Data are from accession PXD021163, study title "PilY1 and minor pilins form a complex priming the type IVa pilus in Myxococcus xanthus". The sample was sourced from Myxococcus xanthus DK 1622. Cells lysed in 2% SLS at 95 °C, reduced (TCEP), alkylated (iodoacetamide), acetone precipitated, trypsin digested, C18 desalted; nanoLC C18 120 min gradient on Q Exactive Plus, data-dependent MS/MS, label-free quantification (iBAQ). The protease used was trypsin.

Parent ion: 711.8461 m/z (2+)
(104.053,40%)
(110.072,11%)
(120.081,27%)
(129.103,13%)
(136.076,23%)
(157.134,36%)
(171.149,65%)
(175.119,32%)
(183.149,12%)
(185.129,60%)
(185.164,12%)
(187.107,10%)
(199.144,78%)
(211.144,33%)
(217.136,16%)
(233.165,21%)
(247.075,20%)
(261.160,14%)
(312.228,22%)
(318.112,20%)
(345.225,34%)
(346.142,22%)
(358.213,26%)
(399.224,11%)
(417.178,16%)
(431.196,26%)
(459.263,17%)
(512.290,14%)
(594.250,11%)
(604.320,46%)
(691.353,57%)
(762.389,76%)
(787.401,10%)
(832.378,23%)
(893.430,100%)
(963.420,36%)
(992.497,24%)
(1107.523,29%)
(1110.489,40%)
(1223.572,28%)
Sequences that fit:
- LAMDVMASPAFGGR	confident
Formula: C61H99N17O18S2 | Theoretical neutral mass: 1421.6795 Da | Share of listed intensity explained: 52% | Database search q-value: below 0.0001 | Neutral mass: 1421.678 Da
Peak identities:
y9 893.430
y8 762.389
b2 185.129
y7 691.353
y6 604.320
immonium M 104.053
a2 157.134
y1 175.119
y11 1107.523
immonium F 120.081
b4 431.196
y10 992.497
MDV internal 346.142
AMD internal 318.112
MD internal 247.075
AMDV internal 417.178